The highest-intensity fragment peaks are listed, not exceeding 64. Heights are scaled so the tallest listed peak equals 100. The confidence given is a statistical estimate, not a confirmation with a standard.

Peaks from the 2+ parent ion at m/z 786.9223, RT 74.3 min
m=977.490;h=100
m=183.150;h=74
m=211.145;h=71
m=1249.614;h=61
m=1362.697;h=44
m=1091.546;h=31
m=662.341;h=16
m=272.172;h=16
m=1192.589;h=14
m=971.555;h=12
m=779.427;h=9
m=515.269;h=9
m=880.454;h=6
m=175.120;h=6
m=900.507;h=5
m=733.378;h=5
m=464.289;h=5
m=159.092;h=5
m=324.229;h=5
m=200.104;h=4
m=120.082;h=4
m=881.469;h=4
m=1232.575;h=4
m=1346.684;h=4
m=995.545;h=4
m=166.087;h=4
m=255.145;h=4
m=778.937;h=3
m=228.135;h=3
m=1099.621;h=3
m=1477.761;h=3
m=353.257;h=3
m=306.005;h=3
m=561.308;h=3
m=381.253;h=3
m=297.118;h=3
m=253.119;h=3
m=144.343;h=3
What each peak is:
ion	m/z
y1 +R	175.120
y2 +P	272.172
y4 +GW	515.269
y5 +F	662.341
y6 +A	733.378
y7 +F	880.454
y8 +P	977.490
y9 +N	1091.546
y10 +T	1192.589
y11 +G	1249.614
y12 +L	1362.697
b2 +PL	211.145
b3 +L	324.229
b4 +G	381.253
y2-NH3	255.145
y11-NH3	1232.575
b5-H2O	464.289
a2	183.150
a4	353.257
immonium F	120.082
immonium W	159.092
ID: PLLGTNPFAFGWPR - 99%
Modified residues: none
Elemental formula: C77H109N19O17
Precursor mass error: +3.3 ppm
Backbone bonds with an ion: 11 of 13
Species: Brucella abortus
Precursor neutral mass: 1571.830 Da
Order not shown by the fragments: P1-L2, G11-W12

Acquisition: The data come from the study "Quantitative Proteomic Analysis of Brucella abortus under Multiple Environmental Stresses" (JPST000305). The sample analysed here came from Brucella abortus. Recorded for this sample: strain: 104-M; material: cells. Digestion of the proteins employed trypsin. Instrument used: Q Exactive.